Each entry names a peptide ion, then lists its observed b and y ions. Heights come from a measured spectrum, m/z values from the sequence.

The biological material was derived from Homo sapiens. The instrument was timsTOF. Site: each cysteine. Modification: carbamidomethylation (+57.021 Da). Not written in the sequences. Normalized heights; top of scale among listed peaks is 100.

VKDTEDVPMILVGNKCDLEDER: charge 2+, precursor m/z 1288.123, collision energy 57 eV
548.231	100	y4
661.315	41	y5
688.315	59	b6
787.383	59	b7
936.373	40	y7
1128.561	24	b10
1334.600	78	y11

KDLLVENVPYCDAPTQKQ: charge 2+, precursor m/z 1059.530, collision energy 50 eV
275.171	79	y2
470.297	84	b4
569.366	58	b5
601.330	71	y5
672.367	30	y6
698.408	35	b6
787.394	66	y7
812.451	63	b7
911.520	100	b8
1207.541	52	y10
1420.653	51	y12
1517.730	25	b13

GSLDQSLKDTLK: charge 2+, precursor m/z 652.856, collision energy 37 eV
361.245	74	y3
373.172	21	b4
476.271	48	y4
501.230	73	b5
604.366	79	y5
717.451	9	y6
804.483	100	y7
932.541	71	y8
944.468	64	b9
1045.516	21	b10
1047.568	32	y9
1158.600	38	b11
1160.652	27	y10

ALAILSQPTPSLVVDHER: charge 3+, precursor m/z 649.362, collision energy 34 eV
256.166	100	b3
369.250	55	b4
441.220	52	y3
526.280	75	y9++
556.247	88	y4
569.366	45	b6
625.330	72	y11++
655.316	90	y5
754.384	38	y6
845.960	39	y15++
867.468	47	y7
886.483	46	b17++
1051.553	16	y9
1249.654	40	y11

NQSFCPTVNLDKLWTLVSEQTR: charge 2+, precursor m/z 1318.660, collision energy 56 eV
477.209	89	b4
620.300	73	y5
637.240	71	b5
933.500	68	y8
1048.452	91	b9
1119.579	95	y9
1276.563	100	b11

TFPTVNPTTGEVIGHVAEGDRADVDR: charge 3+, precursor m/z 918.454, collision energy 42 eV
249.123	45	b2
389.214	99	y3
447.224	68	b4
546.292	88	b5
575.278	33	y5
660.335	53	b6
698.832	73	y13++
731.379	35	y6
755.374	100	y14++
776.394	22	b15++
861.446	52	b17++
897.940	20	y17++
948.464	69	y18++
998.988	67	y19++
1047.514	71	y20++
1104.536	77	y21++
1204.594	41	y23++
1253.120	97	y24++

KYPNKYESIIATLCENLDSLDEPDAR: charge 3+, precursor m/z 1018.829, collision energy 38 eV
292.166	59	b2
458.236	56	y4
503.261	53	b4
565.770	56	y10++
587.278	34	y5
618.835	35	b10++
631.356	64	b5
702.305	44	y6
704.877	47	b12++
815.389	43	y7
841.435	31	b14++
902.421	74	y8
905.956	34	b15++
909.912	39	y16++
962.977	79	b16++
966.454	58	y17++
1017.448	19	y9
1019.519	81	b17++
1120.549	14	b19++
1123.578	23	b9
1130.532	22	y10
1177.091	100	b20++
1299.126	40	b22++
1533.649	40	y13

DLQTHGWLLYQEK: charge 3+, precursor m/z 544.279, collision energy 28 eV
276.155	54	y2
397.226	43	y6++
567.277	54	y4
587.306	57	y9++
595.283	100	b5
637.830	42	y10++
652.305	45	b6
680.361	41	y5
701.859	44	y11++
793.445	47	y6
838.384	51	b7
951.468	33	b8
979.525	59	y7
1036.546	19	y8
1173.605	43	y9

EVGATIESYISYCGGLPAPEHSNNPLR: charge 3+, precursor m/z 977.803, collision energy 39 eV
286.140	67	b3
357.177	44	b4
458.225	35	b5
532.269	71	y9++
567.786	71	y10++
571.309	44	b6
616.313	100	y11++
700.351	47	b7
700.374	17	y6
701.365	39	y13++
729.876	37	y14++
787.383	38	b8
809.891	34	y15++
837.433	84	y7
891.423	32	y16++
934.939	48	y17++
1063.528	54	y9
1073.013	51	y19++
1116.518	35	b21++
1116.529	52	y20++
1181.050	36	y21++
1237.592	43	y22++
1288.116	79	y23++
1352.145	47	y25++

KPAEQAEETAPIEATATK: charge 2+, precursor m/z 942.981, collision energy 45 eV
420.245	100	y4
426.235	49	b4
554.293	80	b5
620.325	44	y6
754.373	17	b7
830.462	23	y8
883.416	9	b8
901.499	54	y9
984.463	58	b9
1055.500	62	b10
1131.589	50	y11